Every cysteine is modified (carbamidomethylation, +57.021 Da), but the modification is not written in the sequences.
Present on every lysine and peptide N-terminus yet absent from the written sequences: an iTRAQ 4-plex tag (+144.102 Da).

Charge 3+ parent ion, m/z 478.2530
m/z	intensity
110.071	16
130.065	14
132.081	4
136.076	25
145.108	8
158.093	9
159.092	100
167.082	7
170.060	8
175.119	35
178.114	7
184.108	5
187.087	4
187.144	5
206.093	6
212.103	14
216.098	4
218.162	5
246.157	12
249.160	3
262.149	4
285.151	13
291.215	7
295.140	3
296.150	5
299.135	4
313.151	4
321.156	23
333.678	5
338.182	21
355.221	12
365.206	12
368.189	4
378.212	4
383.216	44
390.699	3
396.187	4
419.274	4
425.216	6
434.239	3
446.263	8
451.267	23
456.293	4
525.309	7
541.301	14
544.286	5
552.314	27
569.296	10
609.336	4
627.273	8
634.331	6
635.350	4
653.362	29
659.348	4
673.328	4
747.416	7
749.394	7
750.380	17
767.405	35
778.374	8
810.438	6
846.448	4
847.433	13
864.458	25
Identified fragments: 175.12 y1; 338.18 y2; 451.27 y3; 552.31 y4; 653.36 y5; 767.41 y6; 864.46 y7; 246.16 b1; 383.22 b2; 569.30 b3; 285.15 b3++; 333.68 b4++; 390.70 b5++; 158.09 y1-NH3; 321.16 y2-NH3; 434.24 y3-NH3; 635.35 y5-H2O; 749.39 y6-H2O; 750.38 y6-NH3; 846.45 y7-H2O; 847.43 y7-NH3; 365.21 b2-H2O; 218.16 a1; 355.22 a2; 541.30 a3; 184.11 internal-PN-CO; 212.10 internal-PN; 216.10 internal-NT; 295.14 internal-PNT-H2O; 313.15 internal-PNT; 110.07 imm. H; 136.08 imm. Y; 159.09 imm. W; 145.11 tag ion
Best hit: THWPNTTIYR (confidence 0.99)
PTMs: only the fixed ones | Molecular formula: C63[13C]3H97N18[15N]O17 | Monoisotopic mass: 1431.7381 Da | Explained intensity: 78% | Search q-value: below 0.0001 | Protein: Ciliary microtubule inner protein 2A (Cimip2a, Q9D4K5) | Organism: Mus musculus | Neutral mass: 1431.737 Da

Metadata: The sample material stems from Mus musculus. Sample details: material: sperm; itraq mix: Cmtm4 knockout and wild type. The digestion used trypsin. Acquired on Q Exactive.